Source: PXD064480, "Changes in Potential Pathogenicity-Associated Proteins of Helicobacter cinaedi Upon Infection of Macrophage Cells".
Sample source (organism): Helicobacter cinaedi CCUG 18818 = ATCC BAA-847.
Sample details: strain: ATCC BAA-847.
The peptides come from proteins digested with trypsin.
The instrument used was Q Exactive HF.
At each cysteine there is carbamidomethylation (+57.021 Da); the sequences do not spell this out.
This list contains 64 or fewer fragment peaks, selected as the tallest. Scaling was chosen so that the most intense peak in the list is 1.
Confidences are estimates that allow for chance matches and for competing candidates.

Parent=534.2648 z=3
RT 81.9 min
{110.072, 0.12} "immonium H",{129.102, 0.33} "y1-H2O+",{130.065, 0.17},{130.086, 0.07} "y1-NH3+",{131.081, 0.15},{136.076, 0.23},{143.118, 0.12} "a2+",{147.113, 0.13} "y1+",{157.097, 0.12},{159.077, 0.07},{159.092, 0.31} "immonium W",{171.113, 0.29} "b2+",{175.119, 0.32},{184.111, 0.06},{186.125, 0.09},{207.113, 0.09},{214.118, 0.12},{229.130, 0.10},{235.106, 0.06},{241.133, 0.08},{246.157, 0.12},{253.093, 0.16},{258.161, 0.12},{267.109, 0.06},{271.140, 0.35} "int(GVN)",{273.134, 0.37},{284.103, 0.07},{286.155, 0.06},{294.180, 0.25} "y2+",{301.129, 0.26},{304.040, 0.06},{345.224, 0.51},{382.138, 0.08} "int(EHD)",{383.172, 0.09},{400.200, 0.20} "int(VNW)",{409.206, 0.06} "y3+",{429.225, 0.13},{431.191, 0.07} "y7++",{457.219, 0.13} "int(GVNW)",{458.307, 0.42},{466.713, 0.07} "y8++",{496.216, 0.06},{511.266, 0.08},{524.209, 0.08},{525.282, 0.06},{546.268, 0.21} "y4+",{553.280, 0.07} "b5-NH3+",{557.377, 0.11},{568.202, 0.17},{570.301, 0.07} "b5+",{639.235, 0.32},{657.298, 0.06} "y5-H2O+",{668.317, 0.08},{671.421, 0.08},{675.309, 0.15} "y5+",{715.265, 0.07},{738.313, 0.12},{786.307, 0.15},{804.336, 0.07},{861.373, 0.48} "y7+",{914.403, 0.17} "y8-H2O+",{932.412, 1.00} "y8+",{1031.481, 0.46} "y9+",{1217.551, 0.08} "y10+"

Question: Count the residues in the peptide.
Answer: 14 amino acid residues.

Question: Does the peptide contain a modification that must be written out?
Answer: No, none to report.

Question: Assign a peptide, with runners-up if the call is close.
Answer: IGVNWVAGEEHDFK - 99%
Looks chimeric with: SAIFHENDKSAYVNVLVAR/4 at m/z 534.03, with b2+ 159.08, y1+ 175.12, y2+ 246.16, y3+ 345.22, y4+ 458.31, y5+ 557.38, y6+ 671.42